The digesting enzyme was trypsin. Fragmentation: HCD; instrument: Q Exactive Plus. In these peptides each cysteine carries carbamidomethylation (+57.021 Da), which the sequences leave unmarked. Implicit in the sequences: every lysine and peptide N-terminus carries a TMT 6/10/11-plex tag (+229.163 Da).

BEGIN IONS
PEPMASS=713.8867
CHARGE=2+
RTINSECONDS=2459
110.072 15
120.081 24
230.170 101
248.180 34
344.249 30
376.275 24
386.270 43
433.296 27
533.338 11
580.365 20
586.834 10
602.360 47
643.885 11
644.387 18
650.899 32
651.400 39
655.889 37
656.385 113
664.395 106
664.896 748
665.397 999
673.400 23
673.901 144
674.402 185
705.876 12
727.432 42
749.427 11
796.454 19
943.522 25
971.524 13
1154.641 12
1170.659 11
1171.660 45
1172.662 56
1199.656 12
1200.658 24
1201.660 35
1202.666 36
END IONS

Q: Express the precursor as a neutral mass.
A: The value is 1425.759 Da, the product of (m/z − 1.00728) and 2.

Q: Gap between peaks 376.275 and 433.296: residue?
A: The difference is 57.021, which corresponds to glycine (G), residue mass 57.021.

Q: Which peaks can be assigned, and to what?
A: 376.275 -> y1 +K | 433.296 -> y2 +G | 580.365 -> y3 +F | 727.432 -> y4 +F | 386.270 -> b1 +R | 533.338 -> b2 +F | 796.454 -> y5-H3PO4 | 943.522 -> y6-H3PO4 | 602.360 -> b3-H3PO4 | 749.427 -> b4-H3PO4 | 664.896 -> parent-H3PO4^2+ | 120.081 -> imm(F) | 230.170 -> whole tag | 665.397 -> parent-H3PO4^2+ iso1

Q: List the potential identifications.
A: {"RFS(ph)FFGK": "high"}

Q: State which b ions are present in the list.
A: b1 and b2.

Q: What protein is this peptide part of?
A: Spectrin beta chain (sptbn2, A0AB32TRJ9), residues 2390 to 2396.

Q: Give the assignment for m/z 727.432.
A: You are looking at y4 at m/z 727.432, which corresponds to the last 4 residues (FFGK), charge 1+.

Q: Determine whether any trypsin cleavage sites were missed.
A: The sequence shows 1: after R1.